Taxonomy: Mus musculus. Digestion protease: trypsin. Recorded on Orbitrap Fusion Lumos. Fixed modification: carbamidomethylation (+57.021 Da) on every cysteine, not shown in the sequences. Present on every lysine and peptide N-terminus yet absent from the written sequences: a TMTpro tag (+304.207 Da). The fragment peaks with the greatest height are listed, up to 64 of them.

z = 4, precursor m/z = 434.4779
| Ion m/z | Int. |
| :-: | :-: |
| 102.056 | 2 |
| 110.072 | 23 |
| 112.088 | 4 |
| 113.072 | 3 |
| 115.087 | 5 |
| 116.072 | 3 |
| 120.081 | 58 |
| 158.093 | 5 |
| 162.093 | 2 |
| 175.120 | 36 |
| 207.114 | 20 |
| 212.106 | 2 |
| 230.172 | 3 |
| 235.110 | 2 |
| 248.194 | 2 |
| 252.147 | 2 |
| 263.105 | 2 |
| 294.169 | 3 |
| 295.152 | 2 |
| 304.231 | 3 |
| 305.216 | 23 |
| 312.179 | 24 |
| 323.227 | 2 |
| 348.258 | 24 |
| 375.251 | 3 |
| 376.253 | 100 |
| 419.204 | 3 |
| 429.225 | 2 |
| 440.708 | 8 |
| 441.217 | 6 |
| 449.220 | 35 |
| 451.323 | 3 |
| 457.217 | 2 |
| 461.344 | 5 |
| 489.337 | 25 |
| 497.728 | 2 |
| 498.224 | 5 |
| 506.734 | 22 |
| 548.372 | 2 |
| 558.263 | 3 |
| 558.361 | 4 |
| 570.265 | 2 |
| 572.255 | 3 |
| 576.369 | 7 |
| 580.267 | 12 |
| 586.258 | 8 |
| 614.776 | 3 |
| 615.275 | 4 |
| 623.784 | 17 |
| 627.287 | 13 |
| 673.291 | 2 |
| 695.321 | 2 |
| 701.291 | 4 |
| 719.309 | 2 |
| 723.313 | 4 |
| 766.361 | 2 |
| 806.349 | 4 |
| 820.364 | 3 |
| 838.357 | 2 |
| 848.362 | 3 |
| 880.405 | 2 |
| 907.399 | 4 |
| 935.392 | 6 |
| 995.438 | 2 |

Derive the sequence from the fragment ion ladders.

Precursor m/z = 434.4779, charge = 4+, neutral mass = 1733.882 Da.

The y ladder begins at 19.018 (water plus a proton) and is read from the C-terminus:
y1 175.120: +156.102 = R
y2 312.179: +137.059 = H
y4 570.265: +258.086 = tentatively E + E
y5 627.287: +57.022 = G
MH+ exceeds the last y ion by 1107.60, corresponding to unidentified residues

From the N-terminus, the b series, with one proton (1.007) as its origin:
b1 376.253: +375.246 = A with the terminal +304.21
b2 489.337: +113.084 = L/I
b3 576.369: +87.032 = S

Across the two ladders, b 576.369 to the complement of y 627.287: 532.24 = unidentified residues

From these steps alone: ALS(532.24 Da)G(258.086 Da)HR. L stands for leucine or isoleucine, which have the same mass.

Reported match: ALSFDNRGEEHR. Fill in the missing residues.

532.24 = FDNR (calculated 532.239)
258.086 = EE (calculated 258.085)
Total: 1733.877 Da calculated, 1733.882 Da from the precursor.

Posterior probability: 0.99
Explained peaks: 102.056 Imm-E; 110.072 Imm-H; 112.088 Imm-R-NH3; 120.081 Imm-F; 158.093 y1-NH3; 175.120 y1; 207.114 int(SF-CO); 235.110 int(SF); 263.105 int(FD); 294.169 y2-H2O; 295.152 y2-NH3; 305.216 intact tag; 312.179 y2; 348.258 a1; 376.253 b1; 440.708 y7-NH3++; 449.220 y7++; 457.217 int(NRGE); 461.344 a2; 489.337 b2; 497.728 y8-H2O++; 498.224 y8-NH3++; 506.734 y8++; 548.372 a3; 558.361 b3-H2O; 570.265 y4; 576.369 b3; 580.267 y9++; 614.776 y10-H2O++; 615.275 y10-NH3++; 623.784 y10++; 627.287 y5; 766.361 y6-NH3; 880.405 y7-NH3; 995.438 y8-NH3